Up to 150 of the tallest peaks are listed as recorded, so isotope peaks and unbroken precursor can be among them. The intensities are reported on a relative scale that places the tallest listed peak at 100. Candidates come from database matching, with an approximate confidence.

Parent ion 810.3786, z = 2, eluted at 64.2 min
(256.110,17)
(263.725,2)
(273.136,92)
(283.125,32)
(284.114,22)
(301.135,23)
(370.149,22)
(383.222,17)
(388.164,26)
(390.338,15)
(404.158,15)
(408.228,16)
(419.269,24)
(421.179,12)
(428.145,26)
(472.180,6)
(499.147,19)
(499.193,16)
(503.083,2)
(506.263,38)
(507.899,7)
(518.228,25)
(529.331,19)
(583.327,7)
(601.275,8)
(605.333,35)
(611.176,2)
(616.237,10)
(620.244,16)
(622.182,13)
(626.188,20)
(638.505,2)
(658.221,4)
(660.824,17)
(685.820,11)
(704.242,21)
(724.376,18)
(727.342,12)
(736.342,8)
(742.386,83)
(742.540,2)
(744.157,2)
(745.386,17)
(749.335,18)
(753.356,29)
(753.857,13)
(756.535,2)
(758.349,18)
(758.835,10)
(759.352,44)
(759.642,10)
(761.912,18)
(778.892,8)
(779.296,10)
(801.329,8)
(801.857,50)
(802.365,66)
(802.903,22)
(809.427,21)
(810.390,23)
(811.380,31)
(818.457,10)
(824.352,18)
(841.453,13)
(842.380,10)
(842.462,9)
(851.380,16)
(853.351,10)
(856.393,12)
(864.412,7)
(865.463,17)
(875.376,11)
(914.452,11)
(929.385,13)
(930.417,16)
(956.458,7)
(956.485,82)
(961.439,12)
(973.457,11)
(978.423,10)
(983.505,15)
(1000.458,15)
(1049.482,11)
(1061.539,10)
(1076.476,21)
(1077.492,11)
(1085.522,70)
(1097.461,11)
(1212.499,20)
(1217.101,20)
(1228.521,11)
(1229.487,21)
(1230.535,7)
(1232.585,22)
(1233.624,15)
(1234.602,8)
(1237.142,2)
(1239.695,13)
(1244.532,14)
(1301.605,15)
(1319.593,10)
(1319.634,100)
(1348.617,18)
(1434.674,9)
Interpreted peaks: 506.263 y4, 605.333 y5, 742.386 y6, 841.453 y7, 956.485 y8, 1085.522 y9, 1232.585 y10, 1319.634 y11, 753.356 y12^2+, 301.135 b2, 388.164 b3, 779.296 b6, 724.376 y6-H2O, 1301.605 y11-H2O, 370.149 b3-H2O, 1097.461 b9-NH3, 1212.499 b10-NH3, 273.136 a2, 801.857 precursor-NH3^2+, 753.857 y12^2+ isotope, 802.365 precursor-NH3^2+ isotope, 842.462 y7 isotope
Call: NWSFEDVHVDFPK
Probability correct: 0.99
PTMs: none
Precursor mass error: +0.6 ppm
Backbone bonds with an ion: 9 of 12
Source protein: Putative NADH:ubiquinone oxidoreductase 39 kDa subunit (CHLRE_10g434450v5, Q6V506)
Species: Chlamydomonas reinhardtii

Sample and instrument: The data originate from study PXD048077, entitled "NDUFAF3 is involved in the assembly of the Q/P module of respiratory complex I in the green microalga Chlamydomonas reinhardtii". The sample was prepared from Chlamydomonas reinhardtii. Recorded for this sample: material: purified mitochondria; extract: immunoprecipitation eluate. Enzyme: trypsin. Recorded on Q Exactive.